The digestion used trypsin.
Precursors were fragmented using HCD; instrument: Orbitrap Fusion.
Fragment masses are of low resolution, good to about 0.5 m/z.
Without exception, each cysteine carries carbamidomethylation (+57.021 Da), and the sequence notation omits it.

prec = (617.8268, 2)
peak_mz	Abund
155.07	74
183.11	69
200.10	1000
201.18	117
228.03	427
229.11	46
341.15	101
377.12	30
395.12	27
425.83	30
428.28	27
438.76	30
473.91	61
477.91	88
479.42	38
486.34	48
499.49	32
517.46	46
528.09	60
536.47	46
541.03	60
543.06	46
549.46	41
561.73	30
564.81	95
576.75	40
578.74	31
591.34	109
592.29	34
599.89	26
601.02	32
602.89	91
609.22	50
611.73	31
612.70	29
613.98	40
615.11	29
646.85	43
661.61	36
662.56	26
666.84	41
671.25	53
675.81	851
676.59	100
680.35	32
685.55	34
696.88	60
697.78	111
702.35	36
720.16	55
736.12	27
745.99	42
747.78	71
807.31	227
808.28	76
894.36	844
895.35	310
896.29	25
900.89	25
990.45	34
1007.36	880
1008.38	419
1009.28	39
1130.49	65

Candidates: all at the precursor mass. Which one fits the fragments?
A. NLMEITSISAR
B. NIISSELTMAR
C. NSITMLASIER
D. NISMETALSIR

Answer: B

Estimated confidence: 99%
Fragment ions: a2 200.10, b2 228.03, b3 341.15, y3 377.12, b4 428.28, y5 591.34, y5 isotope 592.29, y6-H2O 702.35, y7 807.31, y7 isotope 808.28, y8 894.36, y8 isotope 895.35, y9-NH3 990.45, y9 1007.36, y9 isotope 1008.38